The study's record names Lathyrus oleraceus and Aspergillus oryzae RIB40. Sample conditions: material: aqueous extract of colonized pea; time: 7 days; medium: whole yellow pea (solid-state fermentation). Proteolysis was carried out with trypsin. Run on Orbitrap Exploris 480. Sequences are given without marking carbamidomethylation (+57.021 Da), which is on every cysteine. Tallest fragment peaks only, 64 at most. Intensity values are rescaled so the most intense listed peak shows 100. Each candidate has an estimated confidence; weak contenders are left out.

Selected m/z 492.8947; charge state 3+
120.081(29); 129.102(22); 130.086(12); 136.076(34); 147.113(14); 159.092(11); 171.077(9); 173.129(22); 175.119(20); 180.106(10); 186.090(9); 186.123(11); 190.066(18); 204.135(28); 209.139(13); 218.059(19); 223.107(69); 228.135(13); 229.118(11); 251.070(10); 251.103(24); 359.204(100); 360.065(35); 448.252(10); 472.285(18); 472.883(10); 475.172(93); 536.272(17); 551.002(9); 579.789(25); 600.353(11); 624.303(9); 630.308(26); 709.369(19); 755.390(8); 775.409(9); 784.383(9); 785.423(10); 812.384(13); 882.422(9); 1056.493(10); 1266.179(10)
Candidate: GCTSAGPHFNPFGK, probability 0.99
Modifications: only the fixed ones
Precursor mass error: +0.5 ppm
Share of listed intensity explained: 29%
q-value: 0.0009
Protein: Superoxide dismutase [Cu-Zn] (sodC, Q877B5)
Organism: Aspergillus oryzae
Residues the ladder does not order: G1-C2, A5-H8, F9-N10, P11-F12
Ion assignments:
120.081(29) "immonium F"; 129.102(22) "y1-H2O"; 130.086(12) "y1-NH3"; 136.076(34) "?"; 147.113(14) "y1"; 159.092(11) "?"; 171.077(9) "?"; 173.129(22) "?"; 175.119(20) "?"; 180.106(10) "?"; 186.090(9) "?"; 186.123(11) "y2-H2O"; 190.066(18) "a2"; 204.135(28) "y2"; 209.139(13) "?"; 218.059(19) "b2"; 223.107(69) "?"; 228.135(13) "?"; 229.118(11) "?"; 251.070(10) "?"; 251.103(24) "?"; 359.204(100) "?"; 360.065(35) "?"; 448.252(10) "y4"; 472.285(18) "?"; 472.883(10) "?"; 475.172(93) "?"; 536.272(17) "y10^2"; 551.002(9) "?"; 579.789(25) "y11^2"; 600.353(11) "?"; 624.303(9) "?"; 630.308(26) "y12^2"; 709.369(19) "y6"; 755.390(8) "?"; 775.409(9) "?"; 784.383(9) "?"; 785.423(10) "?"; 812.384(13) "?"; 882.422(9) "?"; 1056.493(10) "?"; 1266.179(10) "?"